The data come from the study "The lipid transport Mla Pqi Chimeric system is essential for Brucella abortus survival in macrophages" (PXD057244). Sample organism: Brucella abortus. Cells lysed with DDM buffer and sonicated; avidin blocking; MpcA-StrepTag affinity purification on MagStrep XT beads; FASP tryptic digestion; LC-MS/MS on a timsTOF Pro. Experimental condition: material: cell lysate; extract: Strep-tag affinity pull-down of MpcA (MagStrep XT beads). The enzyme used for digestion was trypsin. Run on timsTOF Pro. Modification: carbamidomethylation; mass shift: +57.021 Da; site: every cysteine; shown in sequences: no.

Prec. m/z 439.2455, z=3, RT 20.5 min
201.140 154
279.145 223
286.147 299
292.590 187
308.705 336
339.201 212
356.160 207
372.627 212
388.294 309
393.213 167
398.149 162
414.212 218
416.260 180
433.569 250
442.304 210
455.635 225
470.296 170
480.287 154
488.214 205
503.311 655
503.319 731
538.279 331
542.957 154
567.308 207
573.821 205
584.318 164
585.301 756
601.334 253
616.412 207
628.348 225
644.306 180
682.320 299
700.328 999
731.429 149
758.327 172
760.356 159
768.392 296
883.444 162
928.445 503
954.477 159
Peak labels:
388.294  y3 +KLK
503.319  y4 +D
616.412  y5 +L
308.705  y5 2+
731.429  y6 +D
585.301  b5
700.328  b6 +D
928.445  b8 +LD
682.320  b6-H2O
433.569  p-NH3 3+
470.296  internal-LDKL
Call: GLREEDLDKLK (90%)
Mods: none
Formula: C56H98N16O20
Monoisotopic mass: 1314.7143 Da
Mass error: +0.3 ppm
Intensity explained: 43%
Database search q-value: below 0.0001
Observed mass: 1314.715 Da